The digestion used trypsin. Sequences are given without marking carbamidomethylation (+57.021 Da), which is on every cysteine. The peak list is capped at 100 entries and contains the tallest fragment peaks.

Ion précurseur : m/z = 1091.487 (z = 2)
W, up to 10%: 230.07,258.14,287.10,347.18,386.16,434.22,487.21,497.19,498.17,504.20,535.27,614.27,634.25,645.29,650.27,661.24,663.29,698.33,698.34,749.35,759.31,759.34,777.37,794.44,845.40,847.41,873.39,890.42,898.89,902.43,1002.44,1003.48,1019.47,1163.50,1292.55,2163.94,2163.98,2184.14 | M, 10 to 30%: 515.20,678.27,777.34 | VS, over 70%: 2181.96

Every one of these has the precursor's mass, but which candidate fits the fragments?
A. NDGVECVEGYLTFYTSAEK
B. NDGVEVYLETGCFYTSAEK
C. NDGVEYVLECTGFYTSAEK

Candidate C, NDGVEYVLECTGFYTSAEK.

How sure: very strong, 99%
Ions assigned: parent+ at 2181.96 | b7+ at 777.34 | b5+ at 515.20 | b6+ at 678.27 | b8+ at 890.42 | b4+ at 386.16 | y8+ at 902.43 | y5+ at 535.27 | b6-NH3+ at 661.24 | y4+ at 434.22 | y6+ at 698.33 | b8-NH3+ at 873.39 | b9+ at 1019.47 | a6+ at 650.27 | b3+ at 287.10 | y10+ at 1163.50 | y7+ at 845.40 | b9-NH3+ at 1002.44 | b5-H2O+ at 497.19 | y11+ at 1292.55 | y9+ at 1003.48 | b5-NH3+ at 498.17 | a5+ at 487.21 | y15++ at 898.89 | b7-H2O+ at 759.34